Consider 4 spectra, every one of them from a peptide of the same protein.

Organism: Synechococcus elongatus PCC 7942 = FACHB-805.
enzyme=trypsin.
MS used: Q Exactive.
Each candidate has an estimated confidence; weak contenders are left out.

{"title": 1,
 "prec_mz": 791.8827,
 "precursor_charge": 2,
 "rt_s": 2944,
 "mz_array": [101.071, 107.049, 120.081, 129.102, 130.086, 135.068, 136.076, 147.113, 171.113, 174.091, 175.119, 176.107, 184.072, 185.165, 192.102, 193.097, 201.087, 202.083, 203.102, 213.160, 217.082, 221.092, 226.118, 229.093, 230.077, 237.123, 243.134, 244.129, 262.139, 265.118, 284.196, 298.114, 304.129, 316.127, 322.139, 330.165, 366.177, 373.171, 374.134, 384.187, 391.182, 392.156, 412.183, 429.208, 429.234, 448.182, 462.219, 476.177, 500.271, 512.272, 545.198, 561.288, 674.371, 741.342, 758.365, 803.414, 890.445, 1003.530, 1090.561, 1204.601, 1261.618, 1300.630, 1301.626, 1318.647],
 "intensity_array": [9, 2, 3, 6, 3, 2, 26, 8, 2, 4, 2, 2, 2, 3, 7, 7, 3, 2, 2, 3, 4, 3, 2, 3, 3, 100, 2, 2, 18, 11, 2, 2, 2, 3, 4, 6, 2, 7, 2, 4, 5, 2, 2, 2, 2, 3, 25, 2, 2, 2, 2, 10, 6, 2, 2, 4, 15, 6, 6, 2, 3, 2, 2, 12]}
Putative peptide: TYGGNSLSELVAEDK
Chance of being right: 99%
Alternative assignments: none close
Annotation: 147.113 (y1); 262.139 (y2); 391.182 (y3); 462.219 (y4); 561.288 (y5); 674.371 (y6); 803.414 (y7); 890.445 (y8); 1003.530 (y9); 1090.561 (y10); 1204.601 (y11); 1261.618 (y12); 1318.647 (y13); 265.118 (b2); 322.139 (b3); 129.102 (y1-H2O); 130.086 (y1-NH3); 244.129 (y2-H2O); 373.171 (y3-H2O); 1300.630 (y13-H2O); 1301.626 (y13-NH3); 304.129 (b3-H2O); 476.177 (b5-NH3); 237.123 (a2); 171.113 (int(VA)); 184.072 (int(NS-H2O)); 185.165 (int(LV-CO)); 193.097 (int(YG-CO)); 201.087 (int(AE)); 202.083 (int(NS)); 213.160 (int(LV)); 217.082 (int(SE)); 221.092 (int(YG)); 229.093 (int(GGN)); 243.134 (int(EL)); 284.196 (int(LVA)); 316.127 (int(GGNS)); 330.165 (int(LSE)); 392.156 (int(YGGN)); 429.234 (int(SELV)); 136.076 (Imm-Y)

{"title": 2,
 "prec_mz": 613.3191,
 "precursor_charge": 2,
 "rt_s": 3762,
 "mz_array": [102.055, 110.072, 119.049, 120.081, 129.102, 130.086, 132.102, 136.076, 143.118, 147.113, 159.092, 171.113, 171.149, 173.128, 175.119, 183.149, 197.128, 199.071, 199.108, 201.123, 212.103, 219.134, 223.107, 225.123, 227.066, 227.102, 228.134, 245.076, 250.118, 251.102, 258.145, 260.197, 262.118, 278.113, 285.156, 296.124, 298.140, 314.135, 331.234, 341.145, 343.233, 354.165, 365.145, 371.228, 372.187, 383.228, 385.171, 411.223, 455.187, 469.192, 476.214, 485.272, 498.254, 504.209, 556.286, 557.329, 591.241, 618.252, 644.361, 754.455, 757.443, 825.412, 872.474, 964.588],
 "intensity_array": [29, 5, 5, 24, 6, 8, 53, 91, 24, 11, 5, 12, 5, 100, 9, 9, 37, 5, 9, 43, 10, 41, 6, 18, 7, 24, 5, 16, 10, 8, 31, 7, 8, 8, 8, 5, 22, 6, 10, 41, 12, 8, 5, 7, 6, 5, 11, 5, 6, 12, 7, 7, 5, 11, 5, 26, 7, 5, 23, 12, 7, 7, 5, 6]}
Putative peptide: (pyro)-QLEDLSPEAIK
Chance of being right: 99%
Alternative assignments: none close
Annotation: 147.113 (y1); 260.197 (y2); 331.234 (y3); 557.329 (y5); 644.361 (y6); 757.443 (y7); 872.474 (y8); 225.123 (b2); 354.165 (b3); 469.192 (b4); 129.102 (y1-H2O); 130.086 (y1-NH3); 197.128 (a2); 102.055 (Imm-E)

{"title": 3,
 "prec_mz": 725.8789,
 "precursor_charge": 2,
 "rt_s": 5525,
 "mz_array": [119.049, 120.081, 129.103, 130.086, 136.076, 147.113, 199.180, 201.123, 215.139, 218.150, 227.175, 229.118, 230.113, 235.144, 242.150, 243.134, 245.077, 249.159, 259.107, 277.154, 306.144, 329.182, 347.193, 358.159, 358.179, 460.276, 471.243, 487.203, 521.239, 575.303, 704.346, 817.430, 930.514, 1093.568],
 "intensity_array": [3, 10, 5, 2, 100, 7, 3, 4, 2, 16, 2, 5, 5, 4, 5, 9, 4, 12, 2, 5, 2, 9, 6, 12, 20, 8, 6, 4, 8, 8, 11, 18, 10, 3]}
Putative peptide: (pyro)-QFVYLLEDLEAK
Chance of being right: 99%
Alternative assignments: none close
Annotation: 147.113 (y1); 218.150 (y2); 347.193 (y3); 460.276 (y4); 575.303 (y5); 704.346 (y6); 817.430 (y7); 930.514 (y8); 1093.568 (y9); 259.107 (b2); 358.179 (b3); 521.239 (b4); 129.103 (y1-H2O); 130.086 (y1-NH3); 201.123 (y2-NH3); 329.182 (y3-H2O); 199.180 (int(LL-CO)); 215.139 (int(LE-CO)); 227.175 (int(LL)); 229.118 (int(DL)); 243.134 (int(LE)); 245.077 (int(ED)); 249.159 (int(YL-CO)); 277.154 (int(YL)); 358.159 (int(LED)); 471.243 (int(LLED)); 487.203 (int(EDLE)); 120.081 (Imm-F); 136.076 (Imm-Y)

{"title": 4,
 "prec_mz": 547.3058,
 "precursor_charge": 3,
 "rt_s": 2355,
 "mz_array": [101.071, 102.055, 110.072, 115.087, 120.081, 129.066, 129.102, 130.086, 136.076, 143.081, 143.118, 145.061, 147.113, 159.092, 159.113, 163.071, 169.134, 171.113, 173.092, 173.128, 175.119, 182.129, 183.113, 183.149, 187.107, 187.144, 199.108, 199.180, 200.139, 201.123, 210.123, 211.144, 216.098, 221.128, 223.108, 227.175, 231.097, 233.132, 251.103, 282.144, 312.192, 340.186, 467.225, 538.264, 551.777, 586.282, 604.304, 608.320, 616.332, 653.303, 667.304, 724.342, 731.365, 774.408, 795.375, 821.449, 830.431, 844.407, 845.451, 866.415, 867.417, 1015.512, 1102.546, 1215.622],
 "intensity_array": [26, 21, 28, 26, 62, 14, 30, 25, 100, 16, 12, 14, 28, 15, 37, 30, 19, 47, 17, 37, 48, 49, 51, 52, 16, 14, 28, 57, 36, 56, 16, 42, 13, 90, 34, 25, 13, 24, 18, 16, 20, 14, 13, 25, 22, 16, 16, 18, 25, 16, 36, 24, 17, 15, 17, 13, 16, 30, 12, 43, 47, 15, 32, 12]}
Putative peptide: TPLIISGQVDRPSEK
Chance of being right: 99%
Alternative assignments: none close
Annotation: 147.113 (y1); 616.332 (y5); 731.365 (y6); 830.431 (y7); 1015.512 (y9); 1102.546 (y10); 551.777 (y10^2); 1215.622 (y11); 608.320 (y11^2); 199.108 (b2); 312.192 (b3); 129.102 (y1-H2O); 130.086 (y1-NH3); 173.092 (y3-H2O^2); 171.113 (a2); 101.071 (Imm-Q); 102.055 (Imm-E)

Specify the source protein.
Protein translocase subunit SecA (secA, Q55357).

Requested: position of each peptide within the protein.
TPLIISGQVDRPSEK (225-239), TYGGNSLSELVAEDK (599-613), QFVYLLEDLEAK (817-828), QLEDLSPEAIK (829-839).

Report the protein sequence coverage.
That is 53 of 948 residues, so 6%.